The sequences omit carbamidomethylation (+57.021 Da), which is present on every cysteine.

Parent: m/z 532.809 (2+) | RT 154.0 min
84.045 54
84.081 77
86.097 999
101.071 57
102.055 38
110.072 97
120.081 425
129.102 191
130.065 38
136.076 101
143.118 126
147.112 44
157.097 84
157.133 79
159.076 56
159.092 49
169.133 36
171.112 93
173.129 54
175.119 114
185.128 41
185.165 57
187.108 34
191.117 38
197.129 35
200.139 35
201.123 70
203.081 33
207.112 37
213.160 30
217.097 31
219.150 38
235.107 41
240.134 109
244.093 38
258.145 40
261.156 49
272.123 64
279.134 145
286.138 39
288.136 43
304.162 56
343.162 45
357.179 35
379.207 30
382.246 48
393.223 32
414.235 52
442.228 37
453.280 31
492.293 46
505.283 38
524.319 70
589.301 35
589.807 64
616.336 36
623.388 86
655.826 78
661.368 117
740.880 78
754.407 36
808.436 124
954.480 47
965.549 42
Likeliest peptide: VGDGLVAAHII
Confidence: strong
Formula: C48H81N13O14 | Share of listed intensity explained: 38% | Bonds covered: 7 of 10 | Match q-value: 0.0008 | Observed mass: 1063.603 Da | Residues whose order the peaks leave open: G4-L5, H9-I11
Matched peaks:
84.045 54 n/a
84.081 77 n/a
86.097 999 imm(L/I)
101.071 57 n/a
102.055 38 n/a
110.072 97 imm(H)
120.081 425 n/a
129.102 191 a2
130.065 38 n/a
136.076 101 n/a
143.118 126 n/a
147.112 44 n/a
157.097 84 b2
157.133 79 n/a
159.076 56 n/a
159.092 49 n/a
169.133 36 n/a
171.112 93 n/a
173.129 54 n/a
175.119 114 n/a
185.128 41 n/a
185.165 57 n/a
187.108 34 n/a
191.117 38 n/a
197.129 35 n/a
200.139 35 n/a
201.123 70 n/a
203.081 33 n/a
207.112 37 n/a
213.160 30 n/a
217.097 31 n/a
219.150 38 n/a
235.107 41 n/a
240.134 109 n/a
244.093 38 n/a
258.145 40 n/a
261.156 49 n/a
272.123 64 b3
279.134 145 n/a
286.138 39 int DGL
288.136 43 n/a
304.162 56 n/a
343.162 45 int GDGL
357.179 35 n/a
379.207 30 int VAAH
382.246 48 y3
393.223 32 int AAHI
414.235 52 a5
442.228 37 b5
453.280 31 y4
492.293 46 n/a
505.283 38 n/a
524.319 70 y5
589.301 35 n/a
589.807 64 n/a
616.336 36 n/a
623.388 86 y6
655.826 78 n/a
661.368 117 n/a
740.880 78 n/a
754.407 36 n/a
808.436 124 n/a
954.480 47 n/a
965.549 42 y10

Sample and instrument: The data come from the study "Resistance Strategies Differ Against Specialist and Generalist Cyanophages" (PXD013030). Sample conditions: organism: Synechococcus; treatment: cyanophage infection. Protease used: trypsin. Spectra were recorded on Q Exactive using HCD fragmentation.